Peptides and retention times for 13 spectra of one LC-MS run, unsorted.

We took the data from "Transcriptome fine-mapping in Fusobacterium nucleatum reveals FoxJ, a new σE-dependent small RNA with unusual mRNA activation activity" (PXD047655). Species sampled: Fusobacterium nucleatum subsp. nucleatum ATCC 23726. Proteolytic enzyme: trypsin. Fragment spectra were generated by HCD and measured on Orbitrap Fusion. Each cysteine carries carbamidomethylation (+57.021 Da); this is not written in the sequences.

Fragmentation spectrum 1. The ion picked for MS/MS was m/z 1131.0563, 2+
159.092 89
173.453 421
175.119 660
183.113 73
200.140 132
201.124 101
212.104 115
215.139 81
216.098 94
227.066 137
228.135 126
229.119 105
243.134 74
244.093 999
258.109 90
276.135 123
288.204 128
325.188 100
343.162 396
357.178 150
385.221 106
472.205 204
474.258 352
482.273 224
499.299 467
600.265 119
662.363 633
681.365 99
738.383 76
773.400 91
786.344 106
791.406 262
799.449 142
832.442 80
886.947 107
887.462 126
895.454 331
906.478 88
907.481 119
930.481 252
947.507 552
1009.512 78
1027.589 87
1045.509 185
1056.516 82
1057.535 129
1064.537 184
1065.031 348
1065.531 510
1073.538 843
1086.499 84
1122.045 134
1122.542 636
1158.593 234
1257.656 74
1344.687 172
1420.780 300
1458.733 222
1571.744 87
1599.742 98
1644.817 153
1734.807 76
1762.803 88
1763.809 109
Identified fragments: 159.092: imm W, 175.119: y1, 200.140: QV-CO internal, 201.124: VE-CO internal, 212.104: PN internal, 216.098: a2, 227.066: b2-NH3, 228.135: QV internal, 229.119: VE internal, 244.093: b2, 258.109: EQ internal, 288.204: y2, 325.188: PNL internal, 343.162: b3, 357.178: QVE internal, 385.221: y3-NH3, 472.205: b4, 482.273: y4-NH3, 499.299: y4, 600.265: b5, 662.363: y5, 681.365: y11^2, 738.383: y12^2, 773.400: y6-H2O, 786.344: b6, 791.406: y6, 886.947: y14-NH3^2, 895.454: y14^2, 930.481: y7-NH3, 947.507: y7, 1009.512: y16^2, 1045.509: y8-NH3, 1064.537: y17-H2O^2, 1065.031: y17-NH3^2, 1065.531: y17-NH3^2 iso1, 1073.538: y17^2, 1122.045: parent-H2O^2, 1122.542: parent-NH3^2, 1158.593: y9-NH3, 1257.656: y10-NH3, 1344.687: y11-NH3, 1458.733: y12-NH3, 1571.744: a13, 1599.742: b13, 1644.817: y13-NH3, 1734.807: a14, 1762.803: b14, 1763.809: b14 iso1
Top hit: DQVEQWNSVLDREYPNLR
Match confidence: high, 99%
Retention time: 96.8 min

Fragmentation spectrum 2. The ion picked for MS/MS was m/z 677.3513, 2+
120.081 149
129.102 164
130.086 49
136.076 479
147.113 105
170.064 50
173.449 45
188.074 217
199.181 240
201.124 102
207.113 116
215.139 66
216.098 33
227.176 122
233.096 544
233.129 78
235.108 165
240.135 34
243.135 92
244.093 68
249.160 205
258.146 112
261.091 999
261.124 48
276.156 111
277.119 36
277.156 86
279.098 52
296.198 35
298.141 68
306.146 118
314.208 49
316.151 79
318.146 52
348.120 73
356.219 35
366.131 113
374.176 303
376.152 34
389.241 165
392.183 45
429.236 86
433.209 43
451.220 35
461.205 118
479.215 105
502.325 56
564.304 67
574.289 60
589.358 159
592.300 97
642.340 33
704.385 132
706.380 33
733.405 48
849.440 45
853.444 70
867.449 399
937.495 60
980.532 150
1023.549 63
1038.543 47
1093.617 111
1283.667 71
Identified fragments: 129.102: y1-H2O, 130.086: y1-NH3, 136.076: imm Y, 147.113: y1, 199.181: LI-CO internal, 201.124: SL internal, 215.139: EL-CO internal, 227.176: LI internal, 233.096: a2, 243.135: EL internal, 249.160: IY-CO internal, 258.146: y2-H2O, 261.091: b2, 276.156: y2, 277.156: IY internal, 279.098: YD internal, 296.198: SLL-H2O internal, 298.141: DSL-H2O internal, 314.208: SLL internal, 316.151: DSL internal, 348.120: YDS-H2O internal, 356.219: ELI internal, 366.131: YDS internal, 374.176: b3, 389.241: y3, 392.183: IYD internal, 429.236: DSLL internal, 479.215: IYDS internal, 502.325: y4, 589.358: y5, 704.385: y6, 849.440: y7-H2O, 867.449: y7, 980.532: y8, 1093.617: y9
Top hit: MELIYDSLLEK
Match confidence: high, 99%
Retention time: 102.1 min

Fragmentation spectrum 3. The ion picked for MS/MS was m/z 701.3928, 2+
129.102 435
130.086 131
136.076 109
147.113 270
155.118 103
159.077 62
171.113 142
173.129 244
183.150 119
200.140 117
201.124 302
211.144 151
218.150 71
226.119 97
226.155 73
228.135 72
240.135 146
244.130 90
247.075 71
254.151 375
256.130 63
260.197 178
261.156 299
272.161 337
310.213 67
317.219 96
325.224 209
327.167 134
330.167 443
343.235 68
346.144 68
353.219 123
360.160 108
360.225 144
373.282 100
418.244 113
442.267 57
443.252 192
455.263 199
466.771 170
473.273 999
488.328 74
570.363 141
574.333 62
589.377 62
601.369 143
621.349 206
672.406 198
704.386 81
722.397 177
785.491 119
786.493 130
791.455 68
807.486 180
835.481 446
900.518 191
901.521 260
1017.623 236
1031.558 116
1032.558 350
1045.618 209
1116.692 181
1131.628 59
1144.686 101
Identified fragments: 129.102: y1-H2O, 130.086: y1-NH3, 147.113: y1, 171.113: b2, 200.140: y2-H2O, 201.124: y2-NH3, 218.150: y2, 254.151: b3-H2O, 256.130: PGT internal, 272.161: b3, 327.167: PGTA internal, 346.144: VMD internal, 353.219: b4-H2O, 360.160: MDI internal, 455.263: y5-H2O, 473.273: y5, 601.369: y6, 672.406: y7, 785.491: y8, 900.518: y9, 1031.558: y10
Top hit: LGTVMDIAKPGTAK
Match confidence: high, 99%
Retention time: 63.2 min

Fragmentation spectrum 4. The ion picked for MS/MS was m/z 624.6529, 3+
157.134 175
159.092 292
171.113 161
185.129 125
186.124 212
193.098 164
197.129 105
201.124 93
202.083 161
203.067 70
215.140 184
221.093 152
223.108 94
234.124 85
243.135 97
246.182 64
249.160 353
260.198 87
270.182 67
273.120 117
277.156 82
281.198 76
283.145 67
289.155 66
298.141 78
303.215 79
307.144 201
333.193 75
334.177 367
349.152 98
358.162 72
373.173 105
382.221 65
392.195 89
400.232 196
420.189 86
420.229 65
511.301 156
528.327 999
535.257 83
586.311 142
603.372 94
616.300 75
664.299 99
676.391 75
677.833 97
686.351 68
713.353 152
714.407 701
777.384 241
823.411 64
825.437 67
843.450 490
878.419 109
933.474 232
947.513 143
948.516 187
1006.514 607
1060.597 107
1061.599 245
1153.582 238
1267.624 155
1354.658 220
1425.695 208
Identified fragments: 157.134: IA-CO internal, 159.092: imm W, 171.113: b2, 185.129: IA internal, 193.098: GY-CO internal, 202.083: SN internal, 221.093: GY internal, 249.160: YI-CO internal, 273.120: ASN internal, 277.156: YI internal, 303.215: y2, 334.177: b3, 349.152: SNF internal, 382.221: PQR internal, 420.189: ASNF internal, 511.301: y4-NH3, 528.327: y4, 677.833: y10^2, 713.353: y11^2, 714.407: y5, 825.437: y6-H2O, 843.450: y6, 1006.514: y7, 1153.582: y8, 1267.624: y9, 1354.658: y10, 1425.695: y11
Top hit: LGYIASNFYEWPQRK
Match confidence: high, 99%
Retention time: 91.3 min

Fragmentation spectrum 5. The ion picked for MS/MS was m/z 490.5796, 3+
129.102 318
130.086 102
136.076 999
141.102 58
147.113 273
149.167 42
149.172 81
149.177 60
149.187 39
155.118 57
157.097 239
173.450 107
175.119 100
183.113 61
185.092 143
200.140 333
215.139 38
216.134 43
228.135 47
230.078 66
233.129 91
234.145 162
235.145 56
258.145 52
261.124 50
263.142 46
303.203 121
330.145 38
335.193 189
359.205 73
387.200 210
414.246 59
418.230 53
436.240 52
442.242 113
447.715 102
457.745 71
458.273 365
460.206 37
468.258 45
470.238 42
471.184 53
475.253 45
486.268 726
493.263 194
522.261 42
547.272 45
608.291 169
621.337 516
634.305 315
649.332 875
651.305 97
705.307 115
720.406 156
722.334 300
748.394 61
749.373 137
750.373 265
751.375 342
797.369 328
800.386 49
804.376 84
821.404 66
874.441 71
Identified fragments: 129.102: y1-H2O, 130.086: y1-NH3, 136.076: imm Y, 147.113: y1, 216.134: y2-H2O, 230.078: ND internal, 234.145: y2, 235.145: VY-CO internal, 263.142: VY internal, 335.193: y3, 359.205: a3, 387.200: b3, 418.230: y4-H2O, 436.240: y4, 458.273: a4, 468.258: b4-H2O, 475.253: y5-H2O, 486.268: b4, 493.263: y5, 608.291: y6, 621.337: a5, 649.332: b5, 705.307: y7-NH3, 720.406: a6, 722.334: y7, 748.394: b6, 804.376: y8-NH3, 821.404: y8
Top hit: RETVYVNDGTTSK
Match confidence: high, 99%
Retention time: 36.7 min

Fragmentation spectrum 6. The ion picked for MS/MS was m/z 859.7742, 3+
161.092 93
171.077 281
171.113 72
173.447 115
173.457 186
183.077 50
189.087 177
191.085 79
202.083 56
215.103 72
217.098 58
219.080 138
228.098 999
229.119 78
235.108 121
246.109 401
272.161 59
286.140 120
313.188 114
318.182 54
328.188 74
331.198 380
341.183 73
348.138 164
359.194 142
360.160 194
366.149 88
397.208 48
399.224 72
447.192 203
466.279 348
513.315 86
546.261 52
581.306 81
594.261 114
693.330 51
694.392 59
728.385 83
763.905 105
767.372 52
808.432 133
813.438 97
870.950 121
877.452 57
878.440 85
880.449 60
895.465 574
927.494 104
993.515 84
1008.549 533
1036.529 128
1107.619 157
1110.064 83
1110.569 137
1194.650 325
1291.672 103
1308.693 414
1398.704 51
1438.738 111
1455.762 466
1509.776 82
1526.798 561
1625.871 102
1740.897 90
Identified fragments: 161.092: a2, 171.077: b2-H2O, 171.113: GI internal, 189.087: b2, 191.085: SM-CO internal, 202.083: NS internal, 215.103: DV internal, 217.098: FS-H2O internal, 219.080: SM internal, 228.098: b3-H2O, 229.119: LD internal, 235.108: FS internal, 246.109: b3, 272.161: TGI internal, 286.140: DVA internal, 318.182: GIF internal, 328.188: LDV internal, 331.198: a4, 341.183: b4-H2O, 348.138: FSM-H2O internal, 359.194: b4, 360.160: MLD internal, 366.149: FSM internal, 399.224: LDVA internal, 447.192: SMLD internal, 466.279: y3, 581.306: y4, 694.392: y5, 728.385: y12^2, 763.905: y13^2, 808.432: y6, 813.438: y14^2, 870.950: y15^2, 877.452: y7-H2O, 878.440: y7-NH3, 895.465: y7, 927.494: y16^2, 1008.549: y8, 1036.529: y18^2, 1107.619: y9, 1110.064: y19^2, 1110.569: y19^2 iso1, 1194.650: y10, 1291.672: y11-NH3, 1308.693: y11, 1438.738: y12-NH3, 1455.762: y12, 1509.776: y13-NH3, 1526.798: y13, 1625.871: y14, 1740.897: y15
Top hit: STGIFSMLDVAFNSVISNLDRYK
Match confidence: high, 99%
Retention time: 133.8 min

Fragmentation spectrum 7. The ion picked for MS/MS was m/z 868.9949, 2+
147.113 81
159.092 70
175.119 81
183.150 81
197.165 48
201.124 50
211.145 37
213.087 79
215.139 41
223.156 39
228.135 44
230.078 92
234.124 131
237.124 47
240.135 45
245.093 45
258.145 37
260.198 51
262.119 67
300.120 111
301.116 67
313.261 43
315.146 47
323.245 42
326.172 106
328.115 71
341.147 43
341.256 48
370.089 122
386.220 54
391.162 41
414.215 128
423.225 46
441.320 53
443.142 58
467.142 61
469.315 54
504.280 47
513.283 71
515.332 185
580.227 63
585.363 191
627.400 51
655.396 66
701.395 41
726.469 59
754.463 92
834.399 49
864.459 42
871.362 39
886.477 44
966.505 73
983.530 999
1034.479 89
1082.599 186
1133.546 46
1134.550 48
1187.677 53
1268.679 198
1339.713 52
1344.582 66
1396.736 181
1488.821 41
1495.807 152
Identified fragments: 159.092: imm W, 175.119: y1, 228.135: NL internal, 230.078: DN internal, 301.116: ADN internal, 313.261: a3, 315.146: GAW internal, 323.245: b3-H2O, 341.256: b3, 414.215: VGAW internal, 441.320: a5, 469.315: b5, 515.332: y4, 627.400: a6, 655.396: b6, 701.395: y6, 726.469: a7, 754.463: b7, 886.477: y8, 966.505: y9-NH3, 983.530: y9, 1082.599: y10, 1268.679: y11, 1339.713: y12, 1396.736: y13, 1495.807: y14
Top hit: KIVGAWVPGQADNLLR
Match confidence: high, 99%
Retention time: 89.0 min

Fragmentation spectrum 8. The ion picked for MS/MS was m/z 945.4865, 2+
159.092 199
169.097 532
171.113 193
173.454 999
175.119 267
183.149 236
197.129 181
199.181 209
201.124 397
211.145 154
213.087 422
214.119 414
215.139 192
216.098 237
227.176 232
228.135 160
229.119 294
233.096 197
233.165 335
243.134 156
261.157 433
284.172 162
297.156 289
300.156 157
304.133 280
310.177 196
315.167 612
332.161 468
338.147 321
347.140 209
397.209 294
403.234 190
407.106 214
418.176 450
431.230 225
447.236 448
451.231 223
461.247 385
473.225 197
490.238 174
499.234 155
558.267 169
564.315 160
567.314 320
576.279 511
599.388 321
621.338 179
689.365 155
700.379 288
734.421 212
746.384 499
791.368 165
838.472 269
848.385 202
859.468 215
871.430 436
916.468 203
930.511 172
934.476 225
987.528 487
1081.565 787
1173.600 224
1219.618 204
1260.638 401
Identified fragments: 159.092: imm W, 214.119: b2, 261.157: y2, 297.156: b3-H2O, 300.156: GIE internal, 304.133: TMA internal, 315.167: b3, 347.140: NTM internal, 418.176: NTMA internal, 447.236: y3, 499.234: b5-H2O, 558.267: y4-H2O, 576.279: y4, 689.365: y5, 746.384: y6, 859.468: y7, 930.511: y8, 987.528: y9, 1173.600: y10, 1260.638: y11
Top hit: VNTMAISWGALGIEWNK
Match confidence: high, 99%
Retention time: 120.7 min

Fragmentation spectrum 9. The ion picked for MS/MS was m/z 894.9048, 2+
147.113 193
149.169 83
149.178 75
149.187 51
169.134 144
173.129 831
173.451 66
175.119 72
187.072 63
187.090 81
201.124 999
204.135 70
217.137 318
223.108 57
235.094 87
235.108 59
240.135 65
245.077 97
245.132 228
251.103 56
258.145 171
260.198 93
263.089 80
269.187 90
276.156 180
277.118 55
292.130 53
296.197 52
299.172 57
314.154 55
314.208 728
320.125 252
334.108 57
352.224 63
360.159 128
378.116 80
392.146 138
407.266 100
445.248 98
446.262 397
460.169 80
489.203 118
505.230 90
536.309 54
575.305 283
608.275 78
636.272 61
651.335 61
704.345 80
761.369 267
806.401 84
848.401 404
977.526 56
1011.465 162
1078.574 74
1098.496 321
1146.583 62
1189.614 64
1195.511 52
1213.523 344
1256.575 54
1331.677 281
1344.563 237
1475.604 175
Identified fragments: 147.113: y1, 173.129: a2, 187.072: GE internal, 201.124: b2, 217.137: IM-CO internal, 223.108: SY-CO internal, 235.094: MM-CO internal, 245.132: IM internal, 251.103: SY internal, 258.145: y2-H2O, 263.089: MM internal, 276.156: y2, 296.197: b3-H2O, 314.208: b3, 334.108: MDS internal, 378.116: MMD internal, 445.248: b4, 446.262: y4, 575.305: y5, 704.345: y6, 761.369: y7, 848.401: y8, 1011.465: y9, 1098.496: y10, 1195.511: y11-H2O, 1213.523: y11, 1344.563: y12, 1475.604: y13
Top hit: SIIMMDSYSGEEGIEK
Match confidence: high, 99%
Retention time: 81.2 min

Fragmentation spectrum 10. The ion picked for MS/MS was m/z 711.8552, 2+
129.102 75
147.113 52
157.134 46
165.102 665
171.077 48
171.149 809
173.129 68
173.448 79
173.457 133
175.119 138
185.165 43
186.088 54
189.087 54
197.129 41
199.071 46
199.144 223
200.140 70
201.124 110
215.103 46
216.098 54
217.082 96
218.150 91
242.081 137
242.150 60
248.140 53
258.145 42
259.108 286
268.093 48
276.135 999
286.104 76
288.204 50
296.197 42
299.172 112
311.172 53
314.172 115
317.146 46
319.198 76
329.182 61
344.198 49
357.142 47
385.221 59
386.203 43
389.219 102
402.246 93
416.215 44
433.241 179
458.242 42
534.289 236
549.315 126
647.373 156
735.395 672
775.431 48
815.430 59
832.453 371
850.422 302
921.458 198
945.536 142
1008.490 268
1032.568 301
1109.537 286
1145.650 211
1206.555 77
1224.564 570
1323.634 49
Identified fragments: 171.077: TS-H2O internal, 171.149: a2, 175.119: y1, 189.087: TS internal, 199.071: DT-H2O internal, 199.144: b2, 215.103: VD internal, 217.082: DT internal, 288.204: y2, 314.172: b3, 385.221: y3-NH3, 402.246: y3, 549.315: y4, 735.395: y5, 850.422: y6, 921.458: y7, 1008.490: y8, 1109.537: y9, 1206.555: y10-H2O, 1224.564: y10, 1323.634: y11
Top hit: VVDTSADWFNIR
Match confidence: high, 99%
Probably co-isolated: FQLSLGQLTNTAK [z=2] - 147.113: y1, 218.150: y2, 276.135: b2, 319.198: y3, 389.219: b3, 433.241: y4, 534.289: y5, 647.373: y6, 775.431: y7, 832.453: y8, 945.536: y9, 1032.568: y10, 1145.650: y11
Retention time: 97.2 min

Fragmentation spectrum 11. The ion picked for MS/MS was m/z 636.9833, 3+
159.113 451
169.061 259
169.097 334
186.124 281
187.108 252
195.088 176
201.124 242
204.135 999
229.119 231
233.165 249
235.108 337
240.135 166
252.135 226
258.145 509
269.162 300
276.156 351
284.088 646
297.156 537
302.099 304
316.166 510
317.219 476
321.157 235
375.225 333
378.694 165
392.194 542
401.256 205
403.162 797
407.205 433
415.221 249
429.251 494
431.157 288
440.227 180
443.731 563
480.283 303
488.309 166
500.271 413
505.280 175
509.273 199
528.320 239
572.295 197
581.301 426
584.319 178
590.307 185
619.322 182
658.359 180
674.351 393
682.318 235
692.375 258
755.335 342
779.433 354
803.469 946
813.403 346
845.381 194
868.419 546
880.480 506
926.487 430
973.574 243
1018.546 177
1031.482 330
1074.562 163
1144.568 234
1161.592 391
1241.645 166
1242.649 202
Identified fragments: 159.113: y3^2, 169.061: b2-H2O, 186.124: y2-H2O, 187.108: y2-NH3, 204.135: y2, 284.088: b3-H2O, 302.099: b3, 317.219: y3, 431.157: b4-H2O, 480.283: y4, 500.271: y9-H2O^2, 509.273: y9^2, 572.295: y11-H2O^2, 581.301: y11^2, 674.351: y13^2, 779.433: y7, 880.480: y8, 1074.562: y10, 1144.568: y11-NH3, 1161.592: y11, 1242.649: y12-H2O
Top hit: EGDFISVSGHTGEIYLGK
Match confidence: high, 99%
Retention time: 83.7 min

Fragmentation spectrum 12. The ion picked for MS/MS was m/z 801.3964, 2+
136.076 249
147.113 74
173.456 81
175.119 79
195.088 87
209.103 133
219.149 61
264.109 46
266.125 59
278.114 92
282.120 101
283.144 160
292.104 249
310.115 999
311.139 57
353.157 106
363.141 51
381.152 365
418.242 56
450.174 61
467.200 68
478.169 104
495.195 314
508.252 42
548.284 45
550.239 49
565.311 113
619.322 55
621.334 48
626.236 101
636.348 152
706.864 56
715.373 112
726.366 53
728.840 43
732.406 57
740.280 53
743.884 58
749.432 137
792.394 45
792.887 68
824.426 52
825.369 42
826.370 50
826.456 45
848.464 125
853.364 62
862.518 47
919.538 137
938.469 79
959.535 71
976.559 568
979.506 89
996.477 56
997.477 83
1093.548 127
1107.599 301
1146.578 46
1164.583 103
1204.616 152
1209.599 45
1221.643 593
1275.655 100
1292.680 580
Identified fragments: 147.113: y1, 195.088: GH internal, 209.103: HA internal, 266.125: GHA internal, 282.120: a3, 292.104: b3-H2O, 310.115: b3, 353.157: a4, 363.141: b4-H2O, 381.152: b4, 418.242: y3, 467.200: a5, 478.169: b5-NH3, 495.195: b5, 548.284: y4-NH3, 565.311: y4, 619.322: y5-NH3, 626.236: b6, 636.348: y5, 706.864: y13-NH3^2, 715.373: y13^2, 732.406: y6-NH3, 740.280: b8, 743.884: y14^2, 749.432: y6, 792.394: parent-H2O^2, 792.887: parent-NH3^2, 825.369: a9, 853.364: b9, 862.518: y7, 919.538: y8, 959.535: y9-NH3, 976.559: y9, 1107.599: y10, 1204.616: y11-NH3, 1221.643: y11, 1275.655: y12-NH3, 1292.680: y12
Top hit: DGHANMGGILAFRDK
Match confidence: high, 99%
Retention time: 73.1 min

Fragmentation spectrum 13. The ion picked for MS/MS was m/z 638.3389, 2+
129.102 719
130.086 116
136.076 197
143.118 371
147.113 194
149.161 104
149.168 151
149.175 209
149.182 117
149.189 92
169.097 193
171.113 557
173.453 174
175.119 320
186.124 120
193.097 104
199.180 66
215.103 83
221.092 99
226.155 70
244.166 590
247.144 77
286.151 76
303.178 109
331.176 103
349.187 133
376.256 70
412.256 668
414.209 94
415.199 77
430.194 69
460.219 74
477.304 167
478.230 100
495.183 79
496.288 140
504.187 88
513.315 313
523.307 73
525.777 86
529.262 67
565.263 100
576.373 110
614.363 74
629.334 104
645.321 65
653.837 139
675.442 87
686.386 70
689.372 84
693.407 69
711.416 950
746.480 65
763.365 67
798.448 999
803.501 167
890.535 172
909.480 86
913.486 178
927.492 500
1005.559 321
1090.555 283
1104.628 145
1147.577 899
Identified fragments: 136.076: imm Y, 169.097: b2-NH3, 175.119: y1, 186.124: b2, 193.097: GY-CO internal, 221.092: GY internal, 286.151: y2-NH3, 303.178: y2, 331.176: b3-H2O, 349.187: b3, 460.219: b4-H2O, 478.230: b4, 496.288: y4-NH3, 513.315: y4, 565.263: b5, 614.363: y5, 629.334: parent-H2O^2, 693.407: y6-H2O, 711.416: y6, 763.365: b7, 798.448: y7, 909.480: y8-H2O, 927.492: y8, 1090.555: y9, 1147.577: y10
Top hit: KGYESPTPIQR
Match confidence: high, 99%
Retention time: 42.0 min